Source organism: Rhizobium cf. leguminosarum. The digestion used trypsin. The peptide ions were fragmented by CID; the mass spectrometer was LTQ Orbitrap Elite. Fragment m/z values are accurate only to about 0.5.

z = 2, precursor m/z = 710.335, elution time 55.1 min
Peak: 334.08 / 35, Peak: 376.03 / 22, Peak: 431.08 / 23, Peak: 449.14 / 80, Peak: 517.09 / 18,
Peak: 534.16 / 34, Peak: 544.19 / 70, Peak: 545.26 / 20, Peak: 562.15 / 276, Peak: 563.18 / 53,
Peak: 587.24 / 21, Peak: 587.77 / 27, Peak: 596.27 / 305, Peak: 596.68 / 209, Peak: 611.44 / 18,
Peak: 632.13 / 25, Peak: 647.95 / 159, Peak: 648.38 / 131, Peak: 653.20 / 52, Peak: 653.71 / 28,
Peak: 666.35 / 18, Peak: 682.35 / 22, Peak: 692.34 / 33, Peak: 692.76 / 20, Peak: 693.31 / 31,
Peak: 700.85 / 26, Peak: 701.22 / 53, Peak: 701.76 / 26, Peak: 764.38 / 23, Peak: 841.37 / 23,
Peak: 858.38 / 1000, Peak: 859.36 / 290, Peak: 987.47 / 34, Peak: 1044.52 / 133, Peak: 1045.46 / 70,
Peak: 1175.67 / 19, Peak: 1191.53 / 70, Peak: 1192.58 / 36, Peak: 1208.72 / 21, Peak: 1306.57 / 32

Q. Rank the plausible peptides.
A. IDFGEPEENLEK (0.99)

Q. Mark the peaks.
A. b3 = 376.03; a5 = 534.16; b5-H2O = 544.19; b5-H2O iso1 = 545.26; b5 = 562.15; b5 iso1 = 563.18; y10-H2O^2 = 587.24; y10^2 = 596.27; y11^2 = 653.71; precursor-H2O^2 = 701.22; y7-NH3 = 841.37; y7 = 858.38; y7 iso1 = 859.36; y8 = 987.47; y9 = 1044.52; y9 iso1 = 1045.46; y10 = 1191.53; y10 iso1 = 1192.58; y11 = 1306.57

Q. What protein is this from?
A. 1,4-alpha-glucan branching enzyme (A4U53_30195, A0A179BG08, Rhizobium leguminosarum), residues 38 to 49 (not unique: other genes encoding it, 2).

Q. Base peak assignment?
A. It is y7 at m/z 858.38: the last 7 residues (PEENLEK), charge 1+.

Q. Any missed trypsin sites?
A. There are none.